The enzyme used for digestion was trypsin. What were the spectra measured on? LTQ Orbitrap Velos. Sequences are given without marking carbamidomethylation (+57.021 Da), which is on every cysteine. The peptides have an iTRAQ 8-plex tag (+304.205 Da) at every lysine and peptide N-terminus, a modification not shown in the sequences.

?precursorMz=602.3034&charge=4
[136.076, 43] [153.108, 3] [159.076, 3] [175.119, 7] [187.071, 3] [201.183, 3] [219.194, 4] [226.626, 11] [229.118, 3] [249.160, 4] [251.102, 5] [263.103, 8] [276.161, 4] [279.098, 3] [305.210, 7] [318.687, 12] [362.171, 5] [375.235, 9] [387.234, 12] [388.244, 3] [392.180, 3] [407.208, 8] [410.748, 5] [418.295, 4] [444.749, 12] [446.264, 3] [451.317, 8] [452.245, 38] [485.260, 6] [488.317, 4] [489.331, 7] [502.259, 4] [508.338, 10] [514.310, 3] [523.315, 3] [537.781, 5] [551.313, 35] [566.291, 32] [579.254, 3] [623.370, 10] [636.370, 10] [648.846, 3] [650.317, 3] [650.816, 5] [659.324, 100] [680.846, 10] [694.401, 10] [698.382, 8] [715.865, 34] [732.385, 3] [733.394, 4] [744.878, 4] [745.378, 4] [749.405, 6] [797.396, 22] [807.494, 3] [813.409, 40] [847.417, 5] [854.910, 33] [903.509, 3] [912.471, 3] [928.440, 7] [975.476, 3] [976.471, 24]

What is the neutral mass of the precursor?
It is 2405.184 Da, since (m/z − 1.00728) × 4 gives that value.

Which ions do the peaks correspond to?
136.076 -> Imm-Y, 159.076 -> internal-DA-CO, 175.119 -> y1, 187.071 -> internal-DA, 229.118 -> internal-LD, 251.102 -> internal-DY-CO, 263.103 -> internal-FD, 279.098 -> internal-DY, 305.210 -> whole tag, 362.171 -> internal-VFD, 387.234 -> y6++, 392.180 -> internal-DYL, 444.749 -> y7++, 452.245 -> b1, 502.259 -> y8++, 514.310 -> y4-NH3, 523.315 -> a2, 537.781 -> y9++, 551.313 -> b2, 566.291 -> y10++, 650.317 -> y12-H2O++, 650.816 -> y12-NH3++, 659.324 -> y12++, 698.382 -> b3, 715.865 -> y13++, 797.396 -> y14++, 813.409 -> b4, 854.910 -> y15++, 912.471 -> b5-CH4SO, 928.440 -> y16++, 976.471 -> b5

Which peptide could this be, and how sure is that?
M[Oxidation]VFDYLDAGADDEISLRR
Conf.: 99%

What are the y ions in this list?
y1, y6, y7, y8, y9, y10, y12, y13, y14, y15 and y16.

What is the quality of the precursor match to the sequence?
Theoretical m/z = 602.3033, thus error = +0.2 ppm.

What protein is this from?
FMN hydroxy acid dehydrogenase domain-containing protein (PTTT1_LOCUS47036, A0A8J9SF58), residues 1 to 18.

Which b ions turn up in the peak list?
b1, b2, b3, b4 and b5.